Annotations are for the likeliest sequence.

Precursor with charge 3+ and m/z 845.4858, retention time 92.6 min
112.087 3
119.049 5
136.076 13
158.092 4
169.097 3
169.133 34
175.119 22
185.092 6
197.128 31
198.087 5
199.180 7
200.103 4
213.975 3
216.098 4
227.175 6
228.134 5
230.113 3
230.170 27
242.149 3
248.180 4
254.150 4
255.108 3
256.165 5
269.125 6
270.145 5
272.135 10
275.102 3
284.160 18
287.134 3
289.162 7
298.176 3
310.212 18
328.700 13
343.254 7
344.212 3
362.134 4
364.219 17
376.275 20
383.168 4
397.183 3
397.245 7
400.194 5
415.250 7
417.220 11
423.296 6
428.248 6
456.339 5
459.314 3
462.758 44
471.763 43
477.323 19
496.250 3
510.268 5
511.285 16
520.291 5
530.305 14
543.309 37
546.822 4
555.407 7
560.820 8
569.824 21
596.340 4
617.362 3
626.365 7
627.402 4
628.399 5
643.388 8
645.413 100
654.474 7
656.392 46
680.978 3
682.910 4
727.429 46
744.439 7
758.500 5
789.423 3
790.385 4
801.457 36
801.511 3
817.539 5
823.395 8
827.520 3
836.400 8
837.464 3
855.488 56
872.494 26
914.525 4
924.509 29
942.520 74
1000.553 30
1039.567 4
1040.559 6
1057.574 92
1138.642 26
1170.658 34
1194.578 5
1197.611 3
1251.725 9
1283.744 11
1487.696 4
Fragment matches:
- 175.119: y1 +R
- 289.162: y2 +N
- 417.220: y3 +Q
- 530.305: y4 +L
- 643.388: y5 +L
- 744.439: y6 +T
- 801.457: y7 +G
- 872.494: y8 +A
- 1000.553: y10 +GA
- 1057.574: y11 +G
- 1170.658: y12 +L
- 1283.744: y13 +L
- 344.212: b1 +[TMT6plex]-N
- 415.250: b2 +A
- 543.309: b3 +Q
- 656.392: b4 +I
- 727.429: b5 +A
- 855.488: b6 +Q
- 942.520: b7 +S
- 1039.567: b8 +P
- 1138.642: b9 +V
- 1251.725: b10 +L
- 158.092: y1-17
- 272.135: y2-17
- 400.194: y3-17
- 626.365: y5-17
- 520.291: y11-18^2+
- 924.509: b7-18
- 628.399: a4
- 914.525: a7
- 169.133: internal PV-28
- 185.092: internal SP
- 197.128: internal PV
- 198.087: internal QS-18
- 199.180: internal LL-28
- 200.103: internal AQ
- 216.098: internal QS
- 227.175: internal LL
- 228.134: internal LGG
- 230.113: internal AGT
- 242.149: internal QI
- 269.125: internal AQS-18
- 284.160: internal SPV
- 287.134: internal AQS
- 310.212: internal PVL
- 397.245: internal SPVL
- 423.296: internal PVLL
- 112.087: Imm-R-17
- 230.170: intact tag
Putative peptide: [TMT6plex]-NAQIAQSPVLLLGGAAGTLLQNR (99%)
Mods: a TMT 6/10/11-plex tag on the N-terminus; Protein: 2-hydroxyacyl-CoA lyase 2 (ILVBL, F6QMZ5); Protein's organism: Equus caballus; Order not fixed by the main ion series: G14-A15

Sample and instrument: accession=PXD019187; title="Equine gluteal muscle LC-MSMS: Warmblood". Organism of origin: Equus caballus. Sample details: strain: Warmblood; material: gluteus medius muscle; mixed groups: myofibrillar myopathy and control horses in one TMT10 set; extract: RIPA buffer protein extract, tryptic peptides. Proteins were cut into peptides with trypsin. Recorded on Q Exactive HF.